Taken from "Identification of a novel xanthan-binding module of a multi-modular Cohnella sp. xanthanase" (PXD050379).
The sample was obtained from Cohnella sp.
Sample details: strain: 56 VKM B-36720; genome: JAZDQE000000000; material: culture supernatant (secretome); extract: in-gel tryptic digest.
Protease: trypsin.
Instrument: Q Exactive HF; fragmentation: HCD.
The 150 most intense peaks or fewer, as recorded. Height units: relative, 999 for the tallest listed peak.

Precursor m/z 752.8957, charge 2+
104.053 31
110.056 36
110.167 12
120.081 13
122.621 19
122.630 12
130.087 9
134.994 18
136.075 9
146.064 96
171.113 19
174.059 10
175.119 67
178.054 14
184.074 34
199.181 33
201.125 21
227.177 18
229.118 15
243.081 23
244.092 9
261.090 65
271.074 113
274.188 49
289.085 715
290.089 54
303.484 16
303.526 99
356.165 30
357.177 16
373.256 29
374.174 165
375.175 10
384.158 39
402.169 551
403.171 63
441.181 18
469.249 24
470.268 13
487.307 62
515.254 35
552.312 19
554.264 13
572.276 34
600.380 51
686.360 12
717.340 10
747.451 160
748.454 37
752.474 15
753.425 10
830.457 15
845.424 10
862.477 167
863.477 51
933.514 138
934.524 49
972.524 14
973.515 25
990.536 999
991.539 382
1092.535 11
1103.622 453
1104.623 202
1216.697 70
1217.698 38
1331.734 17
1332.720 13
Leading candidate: [+42.0106]-MDIIGADFLNVVR
Reliability: 70%
Close rivals: anything else (prob. 30%)
Neutral mass: 1503.777 Da
Peak annotations: 990.536: y9; 289.085: b2; 402.169: b3; 1103.622: y10; 991.539: y9 13C; 1104.623: y10 13C; 862.477: y7; 374.174: a3; 747.451: y6; 933.514: y8; 271.074: b2-H2O; 146.064: a1; 1216.697: y11; 175.119: y1; 261.090: a2; 403.171: b3 13C; 290.089: b2 13C; 863.477: y7 13C; 600.380: y5; 274.188: y2; 934.524: y8 13C; 384.158: b3-H2O; 1217.698: y11 13C; 748.454: y6 13C; 515.254: b4; 572.276: b5; 199.181: int. II-CO; 104.053: imm(M); 373.256: y3; 973.515: y9-NH3; 201.125: int. DI-CO; 552.312: y10²⁺; 171.113: int. IG; 227.177: int. II; 1331.734: y12; 357.177: int. IGAD; 229.118: int. DI; 972.524: y9-H2O; 470.268: y4-NH3; 120.081: imm(F); 554.264: b5-H2O; 375.175: a3 13C; 174.059: b1; 244.092: int. GAD